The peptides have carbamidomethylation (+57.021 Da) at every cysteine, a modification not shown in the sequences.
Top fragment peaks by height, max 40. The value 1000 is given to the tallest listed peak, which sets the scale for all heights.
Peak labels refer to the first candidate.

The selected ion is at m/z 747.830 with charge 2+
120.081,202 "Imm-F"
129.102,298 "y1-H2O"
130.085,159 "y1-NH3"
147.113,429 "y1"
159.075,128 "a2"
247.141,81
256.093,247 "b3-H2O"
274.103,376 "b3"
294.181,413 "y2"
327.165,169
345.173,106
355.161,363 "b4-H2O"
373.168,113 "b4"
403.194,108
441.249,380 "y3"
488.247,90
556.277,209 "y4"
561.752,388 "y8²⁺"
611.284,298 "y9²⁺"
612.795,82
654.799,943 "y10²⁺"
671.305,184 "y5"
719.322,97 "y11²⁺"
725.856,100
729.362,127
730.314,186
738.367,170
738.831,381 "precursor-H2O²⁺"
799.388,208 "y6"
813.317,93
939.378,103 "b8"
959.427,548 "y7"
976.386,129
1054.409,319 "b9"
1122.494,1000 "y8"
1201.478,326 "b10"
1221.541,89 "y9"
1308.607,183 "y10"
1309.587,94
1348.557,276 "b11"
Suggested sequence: GESVYCKDDFFK - confident
Modified residues: only the fixed ones
Molecular formula: C67H95N15O22S
Matched intensity: 85%
Backbone bonds with an ion: 11 of 11
Measured neutral mass: 1493.645 Da
Residues whose order the peaks leave open: none

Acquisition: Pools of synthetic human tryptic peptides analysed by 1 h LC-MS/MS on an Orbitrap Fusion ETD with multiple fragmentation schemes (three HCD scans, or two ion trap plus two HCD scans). Fragmentation was carried out by HCD. The peptides are synthetic standards.